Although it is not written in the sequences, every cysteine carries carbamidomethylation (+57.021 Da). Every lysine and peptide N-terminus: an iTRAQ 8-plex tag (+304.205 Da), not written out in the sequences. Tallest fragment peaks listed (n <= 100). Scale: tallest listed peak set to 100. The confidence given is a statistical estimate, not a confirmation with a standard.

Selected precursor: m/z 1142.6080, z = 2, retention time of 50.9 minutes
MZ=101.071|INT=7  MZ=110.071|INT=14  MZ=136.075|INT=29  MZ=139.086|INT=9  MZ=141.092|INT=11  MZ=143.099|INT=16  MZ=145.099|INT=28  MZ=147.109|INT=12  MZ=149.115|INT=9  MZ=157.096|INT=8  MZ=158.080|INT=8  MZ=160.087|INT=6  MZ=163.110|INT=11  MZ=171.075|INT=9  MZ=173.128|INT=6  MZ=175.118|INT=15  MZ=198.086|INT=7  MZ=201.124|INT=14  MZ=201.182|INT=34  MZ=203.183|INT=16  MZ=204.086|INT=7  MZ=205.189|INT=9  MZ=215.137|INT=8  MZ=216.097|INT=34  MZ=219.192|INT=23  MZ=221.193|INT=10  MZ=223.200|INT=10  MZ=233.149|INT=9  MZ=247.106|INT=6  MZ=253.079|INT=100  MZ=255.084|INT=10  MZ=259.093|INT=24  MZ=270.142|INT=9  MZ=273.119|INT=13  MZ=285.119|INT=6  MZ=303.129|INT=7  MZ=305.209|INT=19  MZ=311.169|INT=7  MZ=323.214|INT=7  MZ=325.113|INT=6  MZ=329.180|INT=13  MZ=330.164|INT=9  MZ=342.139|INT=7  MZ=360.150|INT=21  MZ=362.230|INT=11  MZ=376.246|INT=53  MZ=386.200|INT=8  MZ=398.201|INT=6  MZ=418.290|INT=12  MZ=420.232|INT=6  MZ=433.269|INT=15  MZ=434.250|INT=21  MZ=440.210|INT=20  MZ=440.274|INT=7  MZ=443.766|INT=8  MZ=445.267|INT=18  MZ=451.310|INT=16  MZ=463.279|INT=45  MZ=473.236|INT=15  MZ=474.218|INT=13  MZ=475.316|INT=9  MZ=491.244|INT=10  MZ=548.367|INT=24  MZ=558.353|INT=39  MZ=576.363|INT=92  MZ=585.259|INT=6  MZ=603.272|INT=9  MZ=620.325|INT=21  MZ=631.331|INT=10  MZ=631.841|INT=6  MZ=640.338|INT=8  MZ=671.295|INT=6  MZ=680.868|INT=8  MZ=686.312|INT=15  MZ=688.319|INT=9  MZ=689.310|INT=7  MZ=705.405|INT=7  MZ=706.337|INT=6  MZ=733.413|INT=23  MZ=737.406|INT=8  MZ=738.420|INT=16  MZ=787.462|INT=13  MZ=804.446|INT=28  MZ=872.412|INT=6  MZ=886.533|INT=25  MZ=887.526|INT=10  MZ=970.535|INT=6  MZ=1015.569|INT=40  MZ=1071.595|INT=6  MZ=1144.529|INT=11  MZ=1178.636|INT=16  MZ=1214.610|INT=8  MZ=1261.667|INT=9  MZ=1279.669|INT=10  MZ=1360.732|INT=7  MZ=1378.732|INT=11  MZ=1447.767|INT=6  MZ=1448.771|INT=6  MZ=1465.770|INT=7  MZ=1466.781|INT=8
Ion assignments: 233.149 -> y2 | 491.244 -> y5 | 706.337 -> y7 | 376.246 -> b1 | 463.279 -> b2 | 576.363 -> b3 | 787.462 -> b6 | 886.533 -> b7 | 1015.569 -> b8 | 1178.636 -> b9 | 1279.669 -> b10 | 1378.732 -> b11 | 1465.770 -> b12 | 215.137 -> y2-H2O | 329.180 -> y3-H2O | 330.164 -> y3-NH3 | 386.200 -> y4-H2O | 473.236 -> y5-H2O | 474.218 -> y5-NH3 | 688.319 -> y7-H2O | 689.310 -> y7-NH3 | 445.267 -> b2-H2O | 558.353 -> b3-H2O | 1261.667 -> b10-H2O | 1360.732 -> b11-H2O | 1447.767 -> b12-H2O | 548.367 -> a3 | 273.119 -> int(QSG) | 285.119 -> int(SQS-H2O) | 303.129 -> int(SQS) | 311.169 -> int(PGGV) | 360.150 -> int(SQSG) | 440.210 -> int(PGGVE) | 603.272 -> int(PGGVEY) | 101.071 -> Q immonium | 136.075 -> Y immonium | 305.209 -> whole tag | 1448.771 -> b12-H2O iso1 | 1466.781 -> b12 iso1
Leading candidate: ASLPGGVEYTVSLSQSGNTL (high, 99%)
Modified residues: only the fixed ones; Calculated mass: 2283.1901 Da; Error: +5.0 ppm; Matched intensity: 45%; Backbone bonds with an ion: 13 of 19; From protein: Fatty acids binding protein (C7M84_001590, A0A3R7QBE6); Residues: 71-90; Organism: Penaeus vannamei

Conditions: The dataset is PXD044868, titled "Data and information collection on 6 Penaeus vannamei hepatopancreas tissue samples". Sampled organism(s): Penaeus vannamei. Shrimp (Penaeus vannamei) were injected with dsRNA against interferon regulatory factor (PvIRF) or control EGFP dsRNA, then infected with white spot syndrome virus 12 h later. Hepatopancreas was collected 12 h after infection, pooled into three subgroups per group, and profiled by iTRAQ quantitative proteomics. Conditions of this sample: material: hepatopancreas; treatment: white spot syndrome virus infection; time: 12 h post infection. Digestion protease: trypsin. Measured on Q Exactive HF.